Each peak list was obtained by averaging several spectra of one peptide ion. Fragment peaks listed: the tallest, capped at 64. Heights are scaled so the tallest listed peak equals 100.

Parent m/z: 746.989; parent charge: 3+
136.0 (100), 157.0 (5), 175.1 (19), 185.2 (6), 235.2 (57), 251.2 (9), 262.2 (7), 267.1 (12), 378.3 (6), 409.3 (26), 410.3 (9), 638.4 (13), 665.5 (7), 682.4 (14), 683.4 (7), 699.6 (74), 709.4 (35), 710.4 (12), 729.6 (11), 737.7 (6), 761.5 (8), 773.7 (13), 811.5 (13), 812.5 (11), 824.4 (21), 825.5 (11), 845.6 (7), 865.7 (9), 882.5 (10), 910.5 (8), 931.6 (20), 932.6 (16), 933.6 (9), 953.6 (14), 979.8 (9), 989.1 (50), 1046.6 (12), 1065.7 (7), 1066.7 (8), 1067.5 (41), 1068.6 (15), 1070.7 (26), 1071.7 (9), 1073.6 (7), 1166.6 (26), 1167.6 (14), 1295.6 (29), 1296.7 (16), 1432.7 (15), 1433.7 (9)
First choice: VYDNSDLHEVNEDANDSFR
Estimated probability: 99%
PTMs: none | Monoisotopic mass: 2237.9461 Da | Cleavages seen: 14 of 18 | Residues the ladder does not order: N4-D6, N15-D16, S17-F18
Fragment ions: 175.1 y_1 | 409.3 y_3 | 638.4 y_5 | 709.4 y_6 | 824.4 y_7 | 953.6 y_8 | 1067.5 y_9 | 1166.6 y_10 | 1295.6 y_11 | 1432.7 y_12 | 773.7 y_13^2 | 931.6 y_16^2 | 989.1 y_17^2 | 1070.7 y_18^2 | 378.3 b_3 | 1073.6 b_9 | 157.0 y_1-18 | 865.7 y_15-18^2 | 699.6 b_12-18^2 | 235.2 a_2 | 136.0 imm(Y) | 410.3 y_3 iso1 | 710.4 y_6 iso1 | 825.5 y_7 iso1 | 1068.6 y_9 iso1 | 1167.6 y_10 iso1 | 1296.7 y_11 iso1 | 1433.7 y_12 iso1

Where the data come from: The sample material stems from Zea mays. Fragmentation by HCD. MS2 resolution: low (0.5 m/z tolerance).